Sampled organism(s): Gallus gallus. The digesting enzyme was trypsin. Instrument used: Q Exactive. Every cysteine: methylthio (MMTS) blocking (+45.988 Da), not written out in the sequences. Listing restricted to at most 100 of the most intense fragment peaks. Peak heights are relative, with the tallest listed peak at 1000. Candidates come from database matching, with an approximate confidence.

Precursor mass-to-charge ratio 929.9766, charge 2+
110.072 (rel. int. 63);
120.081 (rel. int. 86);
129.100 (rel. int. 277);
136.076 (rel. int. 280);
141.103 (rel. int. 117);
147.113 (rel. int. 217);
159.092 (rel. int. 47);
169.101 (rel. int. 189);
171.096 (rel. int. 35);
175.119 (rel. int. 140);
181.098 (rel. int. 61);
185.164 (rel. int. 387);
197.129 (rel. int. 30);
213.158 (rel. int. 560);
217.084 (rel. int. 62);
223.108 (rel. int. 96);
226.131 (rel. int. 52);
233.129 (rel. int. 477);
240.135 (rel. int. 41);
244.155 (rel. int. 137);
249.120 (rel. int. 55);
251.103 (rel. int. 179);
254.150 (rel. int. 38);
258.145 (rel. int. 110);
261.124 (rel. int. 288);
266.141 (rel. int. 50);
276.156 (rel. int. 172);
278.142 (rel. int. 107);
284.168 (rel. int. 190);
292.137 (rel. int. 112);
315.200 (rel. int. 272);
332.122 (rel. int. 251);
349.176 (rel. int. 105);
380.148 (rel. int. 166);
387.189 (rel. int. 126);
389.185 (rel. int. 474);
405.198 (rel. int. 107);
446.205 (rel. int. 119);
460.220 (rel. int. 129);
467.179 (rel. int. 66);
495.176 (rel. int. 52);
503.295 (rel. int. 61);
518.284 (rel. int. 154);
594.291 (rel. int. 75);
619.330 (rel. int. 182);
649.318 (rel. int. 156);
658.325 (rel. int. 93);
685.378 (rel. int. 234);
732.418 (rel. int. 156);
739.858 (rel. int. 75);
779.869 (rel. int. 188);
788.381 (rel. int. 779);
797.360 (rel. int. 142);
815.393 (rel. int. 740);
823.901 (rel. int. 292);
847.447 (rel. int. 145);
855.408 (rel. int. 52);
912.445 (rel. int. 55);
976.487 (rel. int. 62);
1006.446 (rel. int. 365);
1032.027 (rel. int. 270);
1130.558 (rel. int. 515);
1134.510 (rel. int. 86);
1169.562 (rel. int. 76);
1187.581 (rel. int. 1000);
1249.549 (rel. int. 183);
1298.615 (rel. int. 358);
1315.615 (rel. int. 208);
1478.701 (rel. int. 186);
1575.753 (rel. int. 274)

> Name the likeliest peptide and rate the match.
1) LVAPYQGPGEDLTLEEK - high

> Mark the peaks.
imm. Y 136.076, y1 147.113, a2 185.164, b2 213.158, PY-CO internal 233.129, y2-H2O 258.145, PY internal 261.124, y2 276.156, y3-H2O 387.189, PYQ internal 389.185, y3 405.198, PYQG internal 446.205, APYQ internal 460.220, y4 518.284, y11^2+ 594.291, y5 619.330, y12-H2O^2+ 649.318, y12^2+ 658.325, y6 732.418, y13^2+ 739.858, y14-NH3^2+ 779.869, y14^2+ 788.381, y15-NH3^2+ 815.393, y15^2+ 823.901, y7 847.447, y8 976.487, y10 1130.558, y11-H2O 1169.562, y11 1187.581, y12-NH3 1298.615, y13 1478.701, y14 1575.753
Likely co-fragmented peptide: TDDYLDQPCQETINR, charge 2, m/z 928.89; its peaks: y1 175.119, b2 217.084, b4 495.176, y4 503.295, y8 1006.446, y9 1134.510